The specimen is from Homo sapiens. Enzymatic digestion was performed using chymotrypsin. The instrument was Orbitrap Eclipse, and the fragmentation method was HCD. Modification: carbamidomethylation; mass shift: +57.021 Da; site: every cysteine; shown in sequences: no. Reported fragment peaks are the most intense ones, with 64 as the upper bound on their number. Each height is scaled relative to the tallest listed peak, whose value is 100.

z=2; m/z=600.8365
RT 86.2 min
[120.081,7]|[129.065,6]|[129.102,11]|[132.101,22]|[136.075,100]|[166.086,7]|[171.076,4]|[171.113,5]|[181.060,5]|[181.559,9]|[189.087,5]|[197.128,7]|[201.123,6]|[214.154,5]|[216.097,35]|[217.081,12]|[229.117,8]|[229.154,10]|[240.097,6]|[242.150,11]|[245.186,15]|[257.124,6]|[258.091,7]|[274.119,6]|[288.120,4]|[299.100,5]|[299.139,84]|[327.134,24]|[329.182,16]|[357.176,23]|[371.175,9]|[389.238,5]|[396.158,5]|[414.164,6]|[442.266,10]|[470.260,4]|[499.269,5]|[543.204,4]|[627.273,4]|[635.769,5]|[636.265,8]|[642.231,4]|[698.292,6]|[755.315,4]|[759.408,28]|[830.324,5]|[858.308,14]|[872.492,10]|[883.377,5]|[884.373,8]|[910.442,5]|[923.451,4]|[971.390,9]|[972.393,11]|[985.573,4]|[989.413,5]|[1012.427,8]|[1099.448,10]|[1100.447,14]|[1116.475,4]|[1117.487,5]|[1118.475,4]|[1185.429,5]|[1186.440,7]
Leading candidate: SQILPCIKEL
Chance of being right: 99%
Other contenders: nothing close
Modified residues: only the fixed ones; Elemental formula: C53H93N13O16S; Calculated monoisotopic mass: 1199.6584 Da; Error: +0.0 ppm; Intensity explained: 18%; Source protein: Serine/threonine-protein phosphatase 2A 65 kDa regulatory subunit A alpha isoform (PPP2R1A, P30153); Residues: 324-333; Neutral mass: 1199.658 Da
Ions assigned: y1 at 132.101, b2 at 216.097, b3 at 329.182, y3 at 389.238, b4 at 442.266, y6 at 759.408, y7 at 872.492, y8 at 985.573